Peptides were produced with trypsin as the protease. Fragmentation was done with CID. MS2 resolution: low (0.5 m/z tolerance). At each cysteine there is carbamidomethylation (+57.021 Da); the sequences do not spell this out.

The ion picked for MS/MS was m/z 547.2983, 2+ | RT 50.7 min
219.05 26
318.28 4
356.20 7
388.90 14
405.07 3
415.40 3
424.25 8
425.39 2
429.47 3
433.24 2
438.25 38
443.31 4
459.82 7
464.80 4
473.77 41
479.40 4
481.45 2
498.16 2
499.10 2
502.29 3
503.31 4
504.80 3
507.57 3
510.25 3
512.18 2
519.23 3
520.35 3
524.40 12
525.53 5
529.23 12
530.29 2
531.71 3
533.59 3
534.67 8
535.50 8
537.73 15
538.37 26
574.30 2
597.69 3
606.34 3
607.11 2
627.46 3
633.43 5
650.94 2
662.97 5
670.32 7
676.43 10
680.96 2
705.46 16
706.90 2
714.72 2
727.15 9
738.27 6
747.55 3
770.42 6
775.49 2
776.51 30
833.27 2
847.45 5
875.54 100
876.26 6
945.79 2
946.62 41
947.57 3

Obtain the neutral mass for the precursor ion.
Evaluating 2 × (m/z − 1.00728) gives 1092.582 Da.

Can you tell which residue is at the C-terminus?
Glutamate, i.e. E.

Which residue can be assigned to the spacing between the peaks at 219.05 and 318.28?
The distance between the peaks is 99.23, which fits the residue mass of valine (V), 99.07.

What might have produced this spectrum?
{"KQVSVYAVAE": 0.99}

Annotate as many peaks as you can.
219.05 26 y2
318.28 4 y3
356.20 7 b3
388.90 14 b7 2+ or y4
405.07 3 none
415.40 3 none
424.25 8 none
425.39 2 none
429.47 3 none
433.24 2 none
438.25 38 b8 2+
443.31 4 b4
459.82 7 none
464.80 4 none
473.77 41 b9 2+
479.40 4 none
481.45 2 none
498.16 2 none
499.10 2 none
502.29 3 none
503.31 4 none
504.80 3 none
507.57 3 none
510.25 3 none
512.18 2 none
519.23 3 none
520.35 3 none
524.40 12 b5-H2O
525.53 5 b5-H2O isotope
529.23 12 none
530.29 2 none
531.71 3 none
533.59 3 none
534.67 8 none
535.50 8 none
537.73 15 none
538.37 26 parent-H2O 2+
574.30 2 none
597.69 3 none
606.34 3 none
607.11 2 none
627.46 3 none
633.43 5 y6-H2O
650.94 2 none
662.97 5 none
670.32 7 none
676.43 10 none
680.96 2 none
705.46 16 b6
706.90 2 none
714.72 2 none
727.15 9 none
738.27 6 y7
747.55 3 none
770.42 6 none
775.49 2 none
776.51 30 b7
833.27 2 none
847.45 5 none
875.54 100 b8
876.26 6 none
945.79 2 none
946.62 41 b9
947.57 3 none

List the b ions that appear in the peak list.
b3, b4, b6, b7, b8 and b9.

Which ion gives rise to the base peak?
The ion at m/z 875.54 is b8, corresponding to the first 8 residues (KQVSVYAV), charge 1+.

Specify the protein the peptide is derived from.
Large ribosomal subunit protein bL27 (rpmA, A6QHI7), residues 85 to 94.